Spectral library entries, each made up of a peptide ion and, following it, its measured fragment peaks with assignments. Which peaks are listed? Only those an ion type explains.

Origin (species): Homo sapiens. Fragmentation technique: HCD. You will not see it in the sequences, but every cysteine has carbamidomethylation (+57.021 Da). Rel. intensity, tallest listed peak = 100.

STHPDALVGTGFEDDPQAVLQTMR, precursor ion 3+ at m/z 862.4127
110.071 9 immonium H
120.080 52 immonium F
175.119 21 y1
198.087 10 int. GTG-H2O
198.123 8 int. PQ-CO
216.097 7 int. GTG
226.118 35 int. PQ
249.123 11 int. FE-CO
277.118 10 int. FE
284.124 6 int. PDA
297.155 18 int. PQA
306.159 13 y2
308.135 10 b3-H2O
326.145 17 b3
396.223 7 int. PQAV
397.208 10 int. PDAL
407.207 27 y3
496.276 6 int. PDALV
513.771 9 y9-NH3²⁺
522.286 26 y9²⁺
535.265 31 y4
538.224 9 b5
609.262 29 b6
648.348 63 y5
694.346 11 a7
722.345 40 b7
747.416 51 y6
793.414 6 a8
818.453 81 y7
821.412 31 b8
878.439 12 b9
929.478 8 y8-NH3
946.512 25 y8
1036.503 14 b11
1043.565 100 y9
1158.590 15 y10
1273.618 20 y11
1402.668 13 y12
1542.664 17 b15
Est. probability: 99%

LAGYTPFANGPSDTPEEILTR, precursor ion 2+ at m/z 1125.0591
120.081 18 immonium F
136.076 22 immonium Y
175.119 34 y1
185.129 16 b2
217.134 19 int. PF-CO
242.151 24 b3
245.129 16 int. PF
265.119 7 int. YT
276.168 18 y2
304.130 14 int. GYT-H2O
316.166 21 int. PFA
322.140 17 int. GYT
389.251 32 y3
393.177 18 int. AGYT
430.210 19 int. PFAN
478.268 17 a5
487.232 8 int. PFANG
488.251 22 b5-H2O
502.336 21 y4
506.262 16 b5
803.406 13 b8-H2O
857.475 60 y7
863.431 8 y16-H2O²⁺
863.922 32 y16-NH3²⁺
872.433 96 y16²⁺
922.954 21 y17²⁺
958.521 54 y8
1073.555 6 y9
1257.635 65 y11
1314.655 100 y12
1428.697 61 y13
1499.731 35 y14
1646.805 15 y15
1743.859 77 y16
Est. probability: 99%